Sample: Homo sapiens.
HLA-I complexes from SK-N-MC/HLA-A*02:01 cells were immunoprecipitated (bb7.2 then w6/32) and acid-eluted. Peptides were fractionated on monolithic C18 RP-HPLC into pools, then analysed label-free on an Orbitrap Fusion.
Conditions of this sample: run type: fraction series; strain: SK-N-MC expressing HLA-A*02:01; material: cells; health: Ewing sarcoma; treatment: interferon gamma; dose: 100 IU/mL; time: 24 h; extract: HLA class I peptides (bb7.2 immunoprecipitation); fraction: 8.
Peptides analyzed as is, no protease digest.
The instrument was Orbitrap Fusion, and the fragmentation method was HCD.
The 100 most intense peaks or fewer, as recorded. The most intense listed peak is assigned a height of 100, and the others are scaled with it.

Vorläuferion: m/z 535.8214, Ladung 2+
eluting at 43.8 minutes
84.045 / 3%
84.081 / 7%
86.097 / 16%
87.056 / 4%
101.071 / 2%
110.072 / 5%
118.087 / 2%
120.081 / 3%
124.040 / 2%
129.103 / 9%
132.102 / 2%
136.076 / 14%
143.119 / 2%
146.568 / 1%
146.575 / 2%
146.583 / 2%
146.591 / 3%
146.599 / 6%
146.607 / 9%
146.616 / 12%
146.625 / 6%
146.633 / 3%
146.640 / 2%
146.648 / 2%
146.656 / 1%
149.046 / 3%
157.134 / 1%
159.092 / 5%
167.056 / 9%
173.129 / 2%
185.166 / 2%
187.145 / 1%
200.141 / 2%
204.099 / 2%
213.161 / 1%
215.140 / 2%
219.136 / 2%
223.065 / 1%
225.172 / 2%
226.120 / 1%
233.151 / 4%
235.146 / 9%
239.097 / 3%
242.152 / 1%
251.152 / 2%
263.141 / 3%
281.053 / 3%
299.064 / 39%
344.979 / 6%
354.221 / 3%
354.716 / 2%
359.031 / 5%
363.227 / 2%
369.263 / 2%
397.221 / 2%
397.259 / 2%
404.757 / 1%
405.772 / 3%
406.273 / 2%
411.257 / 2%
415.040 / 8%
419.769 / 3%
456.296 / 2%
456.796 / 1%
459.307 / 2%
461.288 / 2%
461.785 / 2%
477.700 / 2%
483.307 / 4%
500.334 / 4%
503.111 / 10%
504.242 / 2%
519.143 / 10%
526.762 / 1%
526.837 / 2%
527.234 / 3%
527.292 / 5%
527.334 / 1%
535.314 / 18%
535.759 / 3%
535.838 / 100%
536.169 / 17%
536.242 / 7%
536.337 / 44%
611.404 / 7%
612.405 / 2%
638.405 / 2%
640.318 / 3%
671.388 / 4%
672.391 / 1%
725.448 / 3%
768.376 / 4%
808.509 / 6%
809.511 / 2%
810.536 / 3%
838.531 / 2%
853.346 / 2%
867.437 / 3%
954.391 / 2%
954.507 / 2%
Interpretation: YVAVKIHQL (moderate)
Measured neutral mass: 1069.628 Da
Explained peaks:
132.102,y1
397.221,y3
638.405,y5
808.509,y7
404.757,y7++
263.141,b2
242.152,y2-H2O
235.146,a2
84.045,imm(Q-NH3)
84.081,imm(K-NH3)
86.097,imm(L/I)
101.071,imm(Q)
110.072,imm(H)
136.076,imm(Y)
809.511,y7 isotope